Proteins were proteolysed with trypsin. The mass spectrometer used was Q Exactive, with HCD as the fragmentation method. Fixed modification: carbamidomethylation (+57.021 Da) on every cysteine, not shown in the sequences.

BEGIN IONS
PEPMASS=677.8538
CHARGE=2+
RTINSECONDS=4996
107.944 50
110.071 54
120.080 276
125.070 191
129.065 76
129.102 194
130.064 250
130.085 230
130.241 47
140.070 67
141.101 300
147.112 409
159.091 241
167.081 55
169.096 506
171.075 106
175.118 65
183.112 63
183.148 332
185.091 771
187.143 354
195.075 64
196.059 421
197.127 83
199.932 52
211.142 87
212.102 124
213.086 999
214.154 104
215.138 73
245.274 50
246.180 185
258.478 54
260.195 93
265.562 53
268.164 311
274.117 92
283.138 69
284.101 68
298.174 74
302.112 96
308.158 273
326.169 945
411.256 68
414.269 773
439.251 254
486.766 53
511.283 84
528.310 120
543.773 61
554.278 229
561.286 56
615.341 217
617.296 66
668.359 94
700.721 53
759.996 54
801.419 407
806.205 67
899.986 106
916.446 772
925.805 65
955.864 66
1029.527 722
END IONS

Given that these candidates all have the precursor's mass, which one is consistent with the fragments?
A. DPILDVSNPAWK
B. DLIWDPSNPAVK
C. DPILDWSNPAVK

C - DPILDWSNPAVK.

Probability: 0.99
Identified fragments:
- 129.102: y1-H2O
- 130.085: y1-NH3
- 141.101: internal-PA-CO
- 147.112: y1
- 159.091: imm. W
- 169.096: internal-PA
- 183.148: internal-PI-CO
- 185.091: a2
- 195.075: b2-H2O
- 211.142: internal-PI
- 212.102: internal-NP
- 213.086: b2
- 246.180: y2
- 268.164: internal-PAV
- 274.117: internal-WS
- 283.138: internal-NPA
- 298.174: a3
- 302.112: internal-DW
- 308.158: b3-H2O
- 326.169: b3
- 411.256: a4
- 414.269: y4
- 439.251: b4
- 511.283: y5-NH3
- 528.310: y5
- 554.278: b5
- 615.341: y6
- 801.419: y7
- 916.446: y8
- 1029.527: y9